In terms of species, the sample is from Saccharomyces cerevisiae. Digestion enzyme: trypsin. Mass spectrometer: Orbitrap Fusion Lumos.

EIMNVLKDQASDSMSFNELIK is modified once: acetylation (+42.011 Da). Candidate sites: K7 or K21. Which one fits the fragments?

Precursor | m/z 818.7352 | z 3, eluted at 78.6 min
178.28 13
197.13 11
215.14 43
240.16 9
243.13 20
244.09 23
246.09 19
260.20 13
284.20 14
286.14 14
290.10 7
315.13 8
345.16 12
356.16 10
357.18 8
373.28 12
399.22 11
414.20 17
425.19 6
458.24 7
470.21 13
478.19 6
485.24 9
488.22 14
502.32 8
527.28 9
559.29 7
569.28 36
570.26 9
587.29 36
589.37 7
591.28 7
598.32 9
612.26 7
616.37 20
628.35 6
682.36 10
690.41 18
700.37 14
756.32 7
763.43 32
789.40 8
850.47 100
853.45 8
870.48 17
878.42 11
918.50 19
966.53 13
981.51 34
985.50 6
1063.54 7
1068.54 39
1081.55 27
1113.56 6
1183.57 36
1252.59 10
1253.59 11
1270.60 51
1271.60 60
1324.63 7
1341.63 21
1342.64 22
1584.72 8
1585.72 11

Judged by y7 at 850.47, y9 at 1068.54 and y11 at 1270.60, the fit is to K7 and not to K21. K7 bears the modification, and the peptide is EIMNVLK[Acetyl]DQASDSMSFNELIK.

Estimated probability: 90%
Fragment assignments: a2 (215.14), b2 (243.13), internal DQ (244.09), internal MN (246.09), y2 (260.20), internal LK[Acetyl] (284.20), internal K[Acetyl]D (286.14), internal SDS (290.10), internal DQA (315.13), internal MNV (345.16), b3-H2O (356.16), internal NEL (357.18), y3 (373.28), internal LK[Acetyl]D (399.22), internal K[Acetyl]DQ (414.20), internal IMNV (458.24), b4-H2O (470.21), internal SFNE (478.19), internal K[Acetyl]DQA (485.24), b4 (488.22), y4 (502.32), internal LK[Acetyl]DQ (527.28), a5 (559.29), b5-H2O (569.28), b5-NH3 (570.26), b5 (587.29), y5 (616.37), b6-H2O (682.36), b6 (700.37), y6 (763.43), y7 (850.47), b7-NH3 (853.45), b7 (870.48), y8 (981.51), b8 (985.50), y9 (1068.54), b9 (1113.56), y10 (1183.57), y11-H2O (1252.59), y11-H2O M+1 (1253.59), y11 (1270.60), y11 M+1 (1271.60), y12 (1341.63), y12 M+1 (1342.64), y14 (1584.72), y14 M+1 (1585.72)